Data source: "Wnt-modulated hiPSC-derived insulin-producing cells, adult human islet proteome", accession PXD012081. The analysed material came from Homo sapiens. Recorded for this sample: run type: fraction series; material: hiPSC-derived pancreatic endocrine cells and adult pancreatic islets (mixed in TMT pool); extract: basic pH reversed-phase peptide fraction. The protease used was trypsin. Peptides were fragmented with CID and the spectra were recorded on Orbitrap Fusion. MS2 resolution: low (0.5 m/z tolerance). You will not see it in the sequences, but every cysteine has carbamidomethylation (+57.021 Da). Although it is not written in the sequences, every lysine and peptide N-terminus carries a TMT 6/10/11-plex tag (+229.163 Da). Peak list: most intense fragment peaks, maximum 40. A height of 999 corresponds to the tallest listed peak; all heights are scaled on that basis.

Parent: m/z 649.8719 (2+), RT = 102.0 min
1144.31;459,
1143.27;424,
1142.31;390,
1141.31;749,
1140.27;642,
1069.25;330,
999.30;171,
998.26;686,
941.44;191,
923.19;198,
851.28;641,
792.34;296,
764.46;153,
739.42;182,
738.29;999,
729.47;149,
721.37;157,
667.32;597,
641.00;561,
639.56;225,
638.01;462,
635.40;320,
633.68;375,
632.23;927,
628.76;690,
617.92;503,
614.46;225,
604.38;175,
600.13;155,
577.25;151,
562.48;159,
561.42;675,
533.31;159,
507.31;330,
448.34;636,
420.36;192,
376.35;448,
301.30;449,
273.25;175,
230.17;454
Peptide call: AFLACMK
Conf.: very high, 99%
Backbone bonds with an ion: 6 of 6 | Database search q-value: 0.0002 | Protein: Constitutive coactivator of PPAR-gamma-like protein 2 (FAM120C, Q9NX05) | Protein's organism: Homo sapiens | Observed mass: 1297.729 Da | Residues whose order the peaks leave open: none
Assigned peaks:
y4	738.29
b4	632.23
y6	998.26
b3	561.42
y5	851.28
b2	448.34
y3	667.32
precursor-H2O(2+)	641.00
b1	301.30
y1	376.35
y2	507.31
b5	792.34
b4-H2O	614.46
a2	420.36
y4 isotope	739.42
a1	273.25
a4	604.38
y6 isotope	999.30
a3	533.31
b3 isotope	562.48
y4-NH3	721.37
a5	764.46